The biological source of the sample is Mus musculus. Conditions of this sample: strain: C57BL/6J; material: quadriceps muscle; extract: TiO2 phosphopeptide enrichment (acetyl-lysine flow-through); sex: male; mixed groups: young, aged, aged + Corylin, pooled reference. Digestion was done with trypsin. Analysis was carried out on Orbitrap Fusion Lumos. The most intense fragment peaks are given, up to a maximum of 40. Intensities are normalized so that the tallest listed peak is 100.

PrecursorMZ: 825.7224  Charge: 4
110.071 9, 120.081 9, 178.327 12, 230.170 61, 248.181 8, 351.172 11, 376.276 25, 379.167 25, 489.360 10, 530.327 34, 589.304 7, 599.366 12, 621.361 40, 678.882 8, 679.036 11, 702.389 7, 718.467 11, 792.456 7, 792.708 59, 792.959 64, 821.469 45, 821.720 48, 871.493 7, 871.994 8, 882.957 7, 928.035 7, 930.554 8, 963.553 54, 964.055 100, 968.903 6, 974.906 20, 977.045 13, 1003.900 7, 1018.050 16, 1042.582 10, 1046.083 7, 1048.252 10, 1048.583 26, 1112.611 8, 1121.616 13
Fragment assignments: y1 +K(tmt) = 376.28; y2 +L = 489.36; y5 +ASA = 718.47; y14 2+ = 871.49; y15 2+ +L = 928.04; y16 2+ +A = 963.55; b1 +(tmt)-C(mmts) = 379.17; b3 +PL = 589.30; b4 +L = 702.39; b5 2+ +K(tmt) = 530.33; y18-NH3 2+ = 1112.61; b7-H2O 2+ = 678.88; a1 = 351.17; p-NH3 4+ = 821.47; imm F = 120.08; cleaved tag = 230.17; p-NH3 4+ iso1 = 821.72; y14 2+ iso1 = 871.99; y16 2+ iso1 = 964.06
Candidate sequences:
1) (tmt)-C(mmts)PLLK(tmt)PW(diox)ALTFSYGRALQASALK(tmt) | 0.40
2) none of these | 0.60
Observed mass: 3298.860 Da